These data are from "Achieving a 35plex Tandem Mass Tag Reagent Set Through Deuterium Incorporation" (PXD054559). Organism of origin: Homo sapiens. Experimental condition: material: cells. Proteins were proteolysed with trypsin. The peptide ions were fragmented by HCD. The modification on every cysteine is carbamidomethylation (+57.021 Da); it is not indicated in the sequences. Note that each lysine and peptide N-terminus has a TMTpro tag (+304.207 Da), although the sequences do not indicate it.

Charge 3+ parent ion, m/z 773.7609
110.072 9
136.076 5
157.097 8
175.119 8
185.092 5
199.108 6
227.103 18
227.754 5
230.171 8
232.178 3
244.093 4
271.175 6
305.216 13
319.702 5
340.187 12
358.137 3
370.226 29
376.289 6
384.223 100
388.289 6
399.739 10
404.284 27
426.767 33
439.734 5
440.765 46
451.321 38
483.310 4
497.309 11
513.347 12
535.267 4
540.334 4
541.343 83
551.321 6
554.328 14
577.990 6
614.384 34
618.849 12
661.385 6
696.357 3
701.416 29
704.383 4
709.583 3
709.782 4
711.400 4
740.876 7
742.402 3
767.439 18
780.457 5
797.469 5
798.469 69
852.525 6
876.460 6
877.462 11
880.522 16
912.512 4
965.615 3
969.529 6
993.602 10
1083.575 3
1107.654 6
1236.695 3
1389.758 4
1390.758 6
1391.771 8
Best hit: VHPEIINENGNPSYK
Certainty: 99%
Other candidates: none close
Mods: only the fixed ones
Chemical formula: C91[13C]14H165N23[15N]4O31
Precursor mass error: +4.0 ppm
Cleavages seen: 14 of 14
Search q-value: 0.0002
Protein: Thioredoxin domain-containing protein 12 (TXNDC12, O95881)
Measured neutral mass: 2318.261 Da
Order not shown by the fragments: none
Fragment ions: 110.072 [imm. H], 136.076 [imm. Y], 157.097 [int. PS-CO], 185.092 [int. PS], 199.108 [int. PE-CO], 227.103 [int. PE], 244.093 [int. NE], 271.175 [b(2)++], 305.216 [intact tag], 319.702 [b(3)++], 340.187 [int. PEI], 358.137 [int. NEN], 376.289 [a(1)+], 384.223 [b(4)++], 399.739 [y(4)++], 404.284 [b(1)+], 440.765 [b(5)++], 451.321 [y(1)+], 497.309 [b(6)++], 513.347 [a(2)+], 541.343 [b(2)+], 554.328 [b(7)++], 614.384 [y(2)+], 618.849 [b(8)++], 696.357 [int. PEIINE], 701.416 [y(3)+], 704.383 [b(10)++], 767.439 [b(4)+], 780.457 [y(4)-H2O+], 798.469 [y(4)+], 852.525 [a(5)+], 880.522 [b(5)+], 912.512 [y(5)+], 965.615 [a(6)+], 969.529 [y(6)+], 993.602 [b(6)+], 1083.575 [y(7)+], 1107.654 [b(7)+], 1236.695 [b(8)+], 1389.758 [b(10)-H2O+], 1390.758 [b(10)-H2O+ iso1], 1391.771 [b(10)-H2O+ iso2]